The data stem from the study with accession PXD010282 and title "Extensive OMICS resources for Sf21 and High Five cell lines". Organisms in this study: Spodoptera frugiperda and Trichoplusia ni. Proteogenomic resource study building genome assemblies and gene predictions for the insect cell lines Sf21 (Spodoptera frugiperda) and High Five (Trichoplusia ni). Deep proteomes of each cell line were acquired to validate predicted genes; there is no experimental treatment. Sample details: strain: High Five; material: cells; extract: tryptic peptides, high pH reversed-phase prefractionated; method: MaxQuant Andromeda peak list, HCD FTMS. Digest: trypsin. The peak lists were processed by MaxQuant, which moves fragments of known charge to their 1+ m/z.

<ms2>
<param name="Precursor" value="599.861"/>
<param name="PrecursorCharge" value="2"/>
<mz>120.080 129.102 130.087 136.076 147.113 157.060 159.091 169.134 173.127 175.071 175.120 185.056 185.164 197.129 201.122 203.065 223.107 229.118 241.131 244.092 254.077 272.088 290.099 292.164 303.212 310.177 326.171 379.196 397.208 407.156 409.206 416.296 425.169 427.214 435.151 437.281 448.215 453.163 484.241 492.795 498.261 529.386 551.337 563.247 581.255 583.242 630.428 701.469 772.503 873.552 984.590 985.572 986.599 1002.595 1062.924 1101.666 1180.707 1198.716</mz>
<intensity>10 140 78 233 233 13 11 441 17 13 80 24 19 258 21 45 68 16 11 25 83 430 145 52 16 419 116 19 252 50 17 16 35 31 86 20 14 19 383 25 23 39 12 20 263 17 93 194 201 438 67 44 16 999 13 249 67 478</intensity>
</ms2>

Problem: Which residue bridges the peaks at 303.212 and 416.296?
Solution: The residue matching the gap of 113.084 is leucine or isoleucine (L/I), residue mass 113.084.

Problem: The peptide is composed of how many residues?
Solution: Length: 11 residues.

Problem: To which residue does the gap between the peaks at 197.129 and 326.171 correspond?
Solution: The peaks are 129.042 apart, matching glutamate (E) with residue mass 129.043.

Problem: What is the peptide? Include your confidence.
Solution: PVETAATLLKR
Confidence in the match: secure

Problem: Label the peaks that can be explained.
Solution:
  169.134 a2+
  175.120 y1+
  197.129 b2+
  201.122 int. VE-CO
  229.118 int. VE
  303.212 y2+
  326.171 b3+
  409.206 b4-H2O+
  416.296 y3+
  427.214 b4+
  437.281 y8++
  492.795 y9-H2O++
  498.261 b5+
  529.386 y4+
  551.337 y10++
  630.428 y5+
  701.469 y6+
  772.503 y7+
  873.552 y8+
  984.590 y9-H2O+
  985.572 y9-NH3+
  1002.595 y9+
  1101.666 y10+
  1198.716 precursor+

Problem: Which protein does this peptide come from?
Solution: Proteasome subunit beta (LOC118273178, A0A2H1WXA3, Spodoptera frugiperda), residues 114 to 124; number of other genes with the same peptide: 1.